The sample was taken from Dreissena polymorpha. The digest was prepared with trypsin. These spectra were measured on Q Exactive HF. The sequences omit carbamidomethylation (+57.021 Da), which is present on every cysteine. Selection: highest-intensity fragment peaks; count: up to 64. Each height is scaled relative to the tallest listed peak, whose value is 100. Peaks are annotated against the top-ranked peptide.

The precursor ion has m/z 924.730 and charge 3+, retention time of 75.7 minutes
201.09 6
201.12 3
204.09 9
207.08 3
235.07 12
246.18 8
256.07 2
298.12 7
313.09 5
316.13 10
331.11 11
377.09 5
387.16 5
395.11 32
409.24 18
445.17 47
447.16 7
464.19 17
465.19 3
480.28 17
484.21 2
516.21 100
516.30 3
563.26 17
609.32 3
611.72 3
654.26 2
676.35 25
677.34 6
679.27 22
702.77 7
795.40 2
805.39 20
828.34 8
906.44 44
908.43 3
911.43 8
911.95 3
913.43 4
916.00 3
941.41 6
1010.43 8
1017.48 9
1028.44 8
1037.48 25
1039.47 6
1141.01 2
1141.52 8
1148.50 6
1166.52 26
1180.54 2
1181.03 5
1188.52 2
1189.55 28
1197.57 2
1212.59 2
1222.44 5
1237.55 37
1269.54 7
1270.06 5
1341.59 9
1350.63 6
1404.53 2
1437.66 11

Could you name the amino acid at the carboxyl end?
That is arginine (R).

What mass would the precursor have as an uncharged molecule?
Subtract 1.00728 from the m/z and multiply the result by 3: 2771.168 Da.

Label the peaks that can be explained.
464.19 is y3+ +CER; 563.26 is y4+ +V; 676.35 is y5+ +L; 805.39 is y6+ +E; 906.44 is y7+ +T; 1037.48 is y8+ +M; 1166.52 is y9+ +E; 1237.55 is y10+ +A; 1350.63 is y11+ +I; 1437.66 is y12+ +S; 911.43 is y15++ +RDI; 1017.48 is y17++ +PD; 1141.01 is y19++ +SC; 1189.55 is y20++ +P; 1269.54 is y21++ +C; 235.07 is b2+ +M[+15.9949]S; 395.11 is b3+ +C; 1222.44 is b10+; 611.72 is b10++; 447.16 is y3-NH3+; 1148.50 is y9-H2O+; 1180.54 is y20-H2O++; 1181.03 is y20-NH3++; 331.11 is b3-CH4SO+; 377.09 is b3-H2O+; 1404.53 is b12-H2O+; 702.77 is b12-H2O++; 207.08 is a2+; 201.09 is internal AE; 201.12 is internal IS; 387.16 is internal DRD; 484.21 is internal PDRD

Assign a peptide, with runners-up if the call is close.
M[+15.9949]SCPSCPDRDISIAEMTELVCER, confident